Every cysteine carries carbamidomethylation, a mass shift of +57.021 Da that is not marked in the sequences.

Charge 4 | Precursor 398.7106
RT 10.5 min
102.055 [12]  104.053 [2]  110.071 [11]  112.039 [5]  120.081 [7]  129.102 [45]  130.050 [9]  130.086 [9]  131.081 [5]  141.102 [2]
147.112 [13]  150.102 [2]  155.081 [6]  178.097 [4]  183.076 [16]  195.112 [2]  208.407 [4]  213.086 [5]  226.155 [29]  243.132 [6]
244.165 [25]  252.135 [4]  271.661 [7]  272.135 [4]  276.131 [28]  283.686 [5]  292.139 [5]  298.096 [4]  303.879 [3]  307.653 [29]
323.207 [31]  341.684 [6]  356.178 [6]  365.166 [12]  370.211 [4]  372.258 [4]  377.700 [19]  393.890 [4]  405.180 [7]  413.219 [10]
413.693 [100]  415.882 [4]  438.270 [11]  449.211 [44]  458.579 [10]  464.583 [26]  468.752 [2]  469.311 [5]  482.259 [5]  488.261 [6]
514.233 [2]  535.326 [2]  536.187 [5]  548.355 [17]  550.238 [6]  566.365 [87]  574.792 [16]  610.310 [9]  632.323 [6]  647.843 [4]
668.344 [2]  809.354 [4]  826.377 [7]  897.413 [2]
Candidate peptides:
* [Acetyl]-SAPDEGRRDPPKPK | 99%
Mods: acetylation on the N-terminus | Chemical formula: C67H110N22O23 | Theoretical neutral mass: 1590.8114 Da | Source protein: Perilipin-4 (PLIN4, Q96Q06) | Residues: 2-15 | Protein's organism: Homo sapiens
Assignments:
102.055 [12][a1]  104.053 [2][?]  110.071 [11][?]  112.039 [5][?]  120.081 [7][?]  129.102 [45][y1-H2O]  130.050 [9][b1]  130.086 [9][y1-NH3]  131.081 [5][?]  141.102 [2][?]
147.112 [13][y1]  150.102 [2][?]  155.081 [6][?]  178.097 [4][?]  183.076 [16][b2-H2O]  195.112 [2][?]  208.407 [4][?]  213.086 [5][?]  226.155 [29][y2-H2O]  243.132 [6][?]
244.165 [25][y2]  252.135 [4][?]  271.661 [7][?]  272.135 [4][?]  276.131 [28][?]  283.686 [5][y5++]  292.139 [5][?]  298.096 [4][?]  303.879 [3][?]  307.653 [29][?]
323.207 [31][PPK internal]  341.684 [6][?]  356.178 [6][?]  365.166 [12][?]  370.211 [4][?]  372.258 [4][y3]  377.700 [19][?]  393.890 [4][y10+++]  405.180 [7][?]  413.219 [10][?]
413.693 [100][?]  415.882 [4][?]  438.270 [11][?]  449.211 [44][?]  458.579 [10][?]  464.583 [26][y12+++]  468.752 [2][?]  469.311 [5][y4]  482.259 [5][?]  488.261 [6][y13+++]
514.233 [2][?]  535.326 [2][?]  536.187 [5][?]  548.355 [17][?]  550.238 [6][?]  566.365 [87][y5]  574.792 [16][?]  610.310 [9][?]  632.323 [6][?]  647.843 [4][y11++]
668.344 [2][?]  809.354 [4][?]  826.377 [7][?]  897.413 [2][?]

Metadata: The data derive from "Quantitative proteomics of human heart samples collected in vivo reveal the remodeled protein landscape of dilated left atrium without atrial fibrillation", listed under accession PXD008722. This one is from Homo sapiens. The protein sample was treated with trypsin for digestion. MS instrument: Q Exactive | fragmentation: HCD.